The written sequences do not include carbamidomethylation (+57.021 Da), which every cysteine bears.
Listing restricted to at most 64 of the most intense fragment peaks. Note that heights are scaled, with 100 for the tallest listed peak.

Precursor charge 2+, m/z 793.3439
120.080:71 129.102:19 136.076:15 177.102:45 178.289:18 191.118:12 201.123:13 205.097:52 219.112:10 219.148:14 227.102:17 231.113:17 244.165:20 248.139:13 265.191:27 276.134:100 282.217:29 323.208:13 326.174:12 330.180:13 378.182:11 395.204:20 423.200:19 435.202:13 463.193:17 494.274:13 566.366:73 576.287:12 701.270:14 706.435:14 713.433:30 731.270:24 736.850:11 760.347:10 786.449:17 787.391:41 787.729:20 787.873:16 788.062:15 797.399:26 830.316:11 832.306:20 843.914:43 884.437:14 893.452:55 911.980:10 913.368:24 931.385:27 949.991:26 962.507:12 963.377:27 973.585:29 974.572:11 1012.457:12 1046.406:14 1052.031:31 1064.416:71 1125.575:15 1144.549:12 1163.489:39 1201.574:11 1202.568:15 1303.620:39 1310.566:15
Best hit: GFAFVTFDDHDTVD
Assignment confidence: 90%
Calculated monoisotopic mass: 1584.6733 Da
Precursor error: -0.0 ppm
Share of listed intensity explained: 31%
Bond coverage: 6 of 13
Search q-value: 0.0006
Protein's organism: Homo sapiens
Observed mass: 1584.673 Da
Residues whose order the peaks leave open: G1-F2, F7-D8, D9-D14
Ions assigned: 120.080 = Imm-F; 177.102 = a(2); 205.097 = b(2); 248.139 = a(3); 276.134 = b(3); 423.200 = b(4); 701.270 = y(6); 963.377 = y(8); 1046.406 = y(9)-H2O; 1064.416 = y(9); 1163.489 = y(10); 1310.566 = y(11)

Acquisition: Source organism: Homo sapiens. The sample: strain: IM-9; material: cells; genotype: overexpression of HA-PTTG1; treatment: anti-HA immunoprecipitation (bait HA-PTTG1); extract: anti-HA agarose immunoprecipitate, SDS-PAGE gel bands. The proteins had been digested by trypsin. The spectra come from LTQ Orbitrap, and fragmentation was by HCD.